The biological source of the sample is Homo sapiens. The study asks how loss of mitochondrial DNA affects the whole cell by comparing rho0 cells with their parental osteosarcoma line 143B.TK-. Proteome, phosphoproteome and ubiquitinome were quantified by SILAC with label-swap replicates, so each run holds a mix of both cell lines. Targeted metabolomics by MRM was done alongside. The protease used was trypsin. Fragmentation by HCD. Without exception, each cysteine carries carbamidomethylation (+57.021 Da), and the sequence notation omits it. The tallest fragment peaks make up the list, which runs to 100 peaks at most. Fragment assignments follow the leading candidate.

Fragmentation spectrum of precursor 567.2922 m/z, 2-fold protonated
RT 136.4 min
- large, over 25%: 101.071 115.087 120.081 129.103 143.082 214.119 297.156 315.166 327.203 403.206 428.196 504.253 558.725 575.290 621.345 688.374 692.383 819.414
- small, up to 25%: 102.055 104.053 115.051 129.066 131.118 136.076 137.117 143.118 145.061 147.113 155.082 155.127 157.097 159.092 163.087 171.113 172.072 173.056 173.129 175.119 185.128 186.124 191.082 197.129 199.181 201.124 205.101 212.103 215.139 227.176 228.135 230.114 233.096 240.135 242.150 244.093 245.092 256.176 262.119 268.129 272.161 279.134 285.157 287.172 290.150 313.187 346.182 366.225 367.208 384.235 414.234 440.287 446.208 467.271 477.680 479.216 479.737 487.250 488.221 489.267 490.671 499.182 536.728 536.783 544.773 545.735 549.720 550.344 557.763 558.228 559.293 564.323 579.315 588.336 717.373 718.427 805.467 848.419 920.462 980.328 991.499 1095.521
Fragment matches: 175.119: y(1), 346.182: y(3), 403.206: y(4), 504.253: y(5), 575.290: y(6), 688.374: y(7), 819.414: y(8), 920.462: y(9), 991.499: y(10), 143.082: b(1), 214.119: b(2), 315.166: b(3), 446.208: b(4), 559.293: b(5), 487.250: y(10)-18(2+), 297.156: b(3)-18, 428.196: b(4)-18, 115.087: a(1), 186.124: a(2), 287.172: a(3), 115.051: GG internal, 172.072: GN internal, 185.128: LA internal, 205.101: TM-28 internal, 212.103: ATG-18 internal, 230.114: ATG internal, 233.096: TM internal, 104.053: imm M
Leading candidate: [Carbamyl]-VATMLATGGNR 99%
Modifications: carbamylation on the N-terminus | Chemical formula: C45H80N16O16S | Mass error: +3.5 ppm | Matched intensity: 47% | Bonds covered: 9 of 10 | From protein: Growth hormone-inducible transmembrane protein (GHITM, Q9H3K2) | Protein positions: 333-343 | Species: Homo sapiens | Residues the ladder does not order: G9-N10